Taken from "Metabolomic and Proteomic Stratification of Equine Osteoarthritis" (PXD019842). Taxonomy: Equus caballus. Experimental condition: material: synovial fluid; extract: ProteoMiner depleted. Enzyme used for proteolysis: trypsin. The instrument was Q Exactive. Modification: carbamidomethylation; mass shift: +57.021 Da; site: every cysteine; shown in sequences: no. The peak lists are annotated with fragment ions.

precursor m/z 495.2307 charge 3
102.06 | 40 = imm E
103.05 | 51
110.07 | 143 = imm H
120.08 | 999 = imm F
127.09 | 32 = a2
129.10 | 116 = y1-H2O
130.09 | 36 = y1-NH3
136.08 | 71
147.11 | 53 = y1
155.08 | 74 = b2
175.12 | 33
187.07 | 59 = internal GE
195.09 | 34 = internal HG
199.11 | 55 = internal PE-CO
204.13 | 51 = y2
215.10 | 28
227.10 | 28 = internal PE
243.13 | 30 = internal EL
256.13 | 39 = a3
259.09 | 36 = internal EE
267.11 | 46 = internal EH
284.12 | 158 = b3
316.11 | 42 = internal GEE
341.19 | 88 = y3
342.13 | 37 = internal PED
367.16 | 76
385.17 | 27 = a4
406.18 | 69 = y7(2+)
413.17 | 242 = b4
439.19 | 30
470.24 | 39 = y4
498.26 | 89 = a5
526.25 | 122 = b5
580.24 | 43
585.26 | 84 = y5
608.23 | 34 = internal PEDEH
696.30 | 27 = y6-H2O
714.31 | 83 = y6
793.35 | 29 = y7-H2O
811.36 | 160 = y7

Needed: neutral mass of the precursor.
It comes to 1482.670 Da, via (m/z − 1.00728) × 3.

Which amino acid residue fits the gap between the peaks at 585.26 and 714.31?
It works out to 129.05, which fits glutamate (E) (residue mass 129.04).

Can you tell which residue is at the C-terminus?
Lysine [K].

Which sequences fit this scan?
PGEELFPEDEHGK
Probability: 0.99

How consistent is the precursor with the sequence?
The calculated m/z is 495.2282, so the error is +5.1 ppm.

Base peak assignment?
That peak, m/z 120.08, is imm F: the immonium ion of phenylalanine.

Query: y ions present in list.
y1, y2, y3, y4, y5, y6 and y7.

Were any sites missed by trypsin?
No missed cleavages.